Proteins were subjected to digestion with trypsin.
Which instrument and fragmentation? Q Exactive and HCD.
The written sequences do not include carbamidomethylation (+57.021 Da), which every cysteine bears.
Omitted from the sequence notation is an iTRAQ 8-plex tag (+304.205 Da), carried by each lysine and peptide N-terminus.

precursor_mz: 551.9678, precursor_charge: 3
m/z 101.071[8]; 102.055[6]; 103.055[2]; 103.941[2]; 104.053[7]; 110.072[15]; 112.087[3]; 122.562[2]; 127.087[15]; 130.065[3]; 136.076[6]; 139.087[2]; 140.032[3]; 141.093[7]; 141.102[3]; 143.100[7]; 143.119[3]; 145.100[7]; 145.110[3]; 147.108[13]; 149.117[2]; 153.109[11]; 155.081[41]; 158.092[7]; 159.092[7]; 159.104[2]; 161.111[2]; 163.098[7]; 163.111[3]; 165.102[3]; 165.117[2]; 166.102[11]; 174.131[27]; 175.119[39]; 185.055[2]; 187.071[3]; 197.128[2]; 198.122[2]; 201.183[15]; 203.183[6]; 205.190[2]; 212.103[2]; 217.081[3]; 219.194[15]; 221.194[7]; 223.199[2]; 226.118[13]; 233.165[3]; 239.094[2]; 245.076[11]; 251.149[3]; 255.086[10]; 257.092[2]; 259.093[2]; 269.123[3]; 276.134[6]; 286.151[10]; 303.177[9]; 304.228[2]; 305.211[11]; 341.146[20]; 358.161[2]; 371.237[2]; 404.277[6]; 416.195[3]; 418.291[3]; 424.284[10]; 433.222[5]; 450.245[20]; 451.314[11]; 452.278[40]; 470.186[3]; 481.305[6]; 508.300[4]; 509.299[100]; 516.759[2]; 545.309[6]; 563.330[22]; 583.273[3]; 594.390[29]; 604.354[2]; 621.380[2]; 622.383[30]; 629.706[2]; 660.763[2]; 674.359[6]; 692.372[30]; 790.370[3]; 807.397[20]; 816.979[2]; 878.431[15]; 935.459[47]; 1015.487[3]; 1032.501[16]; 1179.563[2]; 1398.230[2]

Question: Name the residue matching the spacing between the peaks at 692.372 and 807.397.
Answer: Spacing 115.025 -> aspartate (D), residue mass 115.027.

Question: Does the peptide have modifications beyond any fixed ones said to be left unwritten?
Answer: No, nothing to report.

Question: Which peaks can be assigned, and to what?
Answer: 175.119 [y1] | 303.177 [y2] | 450.245 [y3] | 563.330 [y4] | 692.372 [y5] | 807.397 [y6] | 878.431 [y7] | 935.459 [y8] | 1032.501 [y9] | 516.759 [y9^2] | 452.278 [b1] | 509.299 [b2] | 622.383 [b3] | 158.092 [y1-NH3] | 286.151 [y2-NH3] | 433.222 [y3-NH3] | 674.359 [y5-H2O] | 790.370 [y6-NH3] | 1015.487 [y9-NH3] | 424.284 [a1] | 481.305 [a2] | 594.390 [a3] | 127.087 [PG-CO internal] | 155.081 [PG internal] | 187.071 [AD internal] | 217.081 [DE-CO internal] | 226.118 [PGA internal] | 245.076 [DE internal] | 276.134 [FQ internal] | 341.146 [PGAD internal] | 358.161 [DEL internal] | 470.186 [PGADE internal] | 583.273 [PGADEL internal] | 101.071 [imm(Q)] | 102.055 [imm(E)] | 112.087 [imm(R-NH3)] | 305.211 [cleaved tag]

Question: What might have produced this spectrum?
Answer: FGLPGADELFQR, probability 0.99

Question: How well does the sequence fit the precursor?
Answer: With a calculated m/z of 551.9682, the error comes to -0.8 ppm.